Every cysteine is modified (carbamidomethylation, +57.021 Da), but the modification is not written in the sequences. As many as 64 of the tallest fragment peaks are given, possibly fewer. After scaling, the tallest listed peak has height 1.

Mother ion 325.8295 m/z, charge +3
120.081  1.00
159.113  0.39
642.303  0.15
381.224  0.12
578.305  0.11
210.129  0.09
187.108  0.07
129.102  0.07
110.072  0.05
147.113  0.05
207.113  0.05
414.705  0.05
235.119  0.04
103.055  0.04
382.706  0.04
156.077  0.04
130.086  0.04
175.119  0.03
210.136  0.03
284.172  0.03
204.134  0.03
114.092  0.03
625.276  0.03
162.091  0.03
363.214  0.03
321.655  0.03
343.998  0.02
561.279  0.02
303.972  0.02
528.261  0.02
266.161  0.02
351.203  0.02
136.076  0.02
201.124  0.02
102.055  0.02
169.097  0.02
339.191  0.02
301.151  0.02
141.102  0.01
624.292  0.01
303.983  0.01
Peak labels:
- 147.11: y1 +K
- 284.17: y2 +H
- 381.22: y3 +P
- 528.26: y4 +M(+15.99)
- 642.30: y5 +N
- 321.66: y5 2+
- 414.71: y7 2+ +SV
- 129.10: y1-H2O
- 130.09: y1-NH3
- 266.16: y2-H2O
- 363.21: y3-H2O
- 578.31: y5-CH4SO
- 625.28: y5-NH3
- 382.71: y7-CH4SO 2+
- 207.11: a2
- 159.11: internal SV-CO
- 169.10: internal SV-H2O
- 187.11: internal SV
- 235.12: internal PH
- 301.15: internal SVN
- 110.07: Imm-H
- 120.08: Imm-F
First choice: FSVNM(+15.99)PHK
Confidence: 99%
Close rivals: none
Mods: oxidation on M5; Elemental formula: C43H66N12O12S; Calculated mass: 974.4644 Da; Bonds covered: 6 of 7; Taxon: Mus musculus; Observed mass: 974.467 Da

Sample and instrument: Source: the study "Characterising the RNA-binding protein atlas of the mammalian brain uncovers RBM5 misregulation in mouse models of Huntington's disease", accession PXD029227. Source species: Mus musculus. Recorded for this sample: material: brain hemisphere dissociated cells; genotype: wild type (R6/2 littermate); treatment: not cross-linked; extract: oligo(dT) pull-down of RNA-bound peptides; method: Q Exactive HF, C18 nanoLC, DDA. The peptides result from digestion with trypsin. Fragmentation was done with HCD.